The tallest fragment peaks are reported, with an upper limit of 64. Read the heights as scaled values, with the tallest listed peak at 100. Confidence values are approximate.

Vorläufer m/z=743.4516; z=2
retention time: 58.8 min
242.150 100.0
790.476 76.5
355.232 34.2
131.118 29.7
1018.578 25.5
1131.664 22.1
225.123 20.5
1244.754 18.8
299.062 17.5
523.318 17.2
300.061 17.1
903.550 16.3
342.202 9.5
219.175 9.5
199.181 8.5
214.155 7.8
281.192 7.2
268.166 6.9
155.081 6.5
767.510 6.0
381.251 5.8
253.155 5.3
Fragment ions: y3 +GAK[+6.0201] 281.192, y5 +IE 523.318, y8 +PGI 790.476, y9 +L 903.550, y10 +D 1018.578, y11 +L 1131.664, y12 +L 1244.754, b2 +IQ 242.150, b3 +L 355.232, b2-NH3 225.123, a2 214.155, int. PG 155.081, int. LPG 268.166, int. LLD 342.202, int. LPGI 381.251
Peptide call: IQLLDLPGIIEGAK[+6.0201] 99%
Mods: a heavy SILAC label on K14; Precursor mass error: -1.6 ppm; Backbone bonds with an ion: 7 of 13; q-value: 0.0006; Observed mass: 1484.889 Da

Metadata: The material is from Mus musculus. Sample conditions: material: embryonic stem cells; silac mix: Tet1 FLAG IP (light) vs empty vector IP (heavy). For digestion, trypsin was used. Fragmentation: HCD; instrument: LTQ Orbitrap Velos.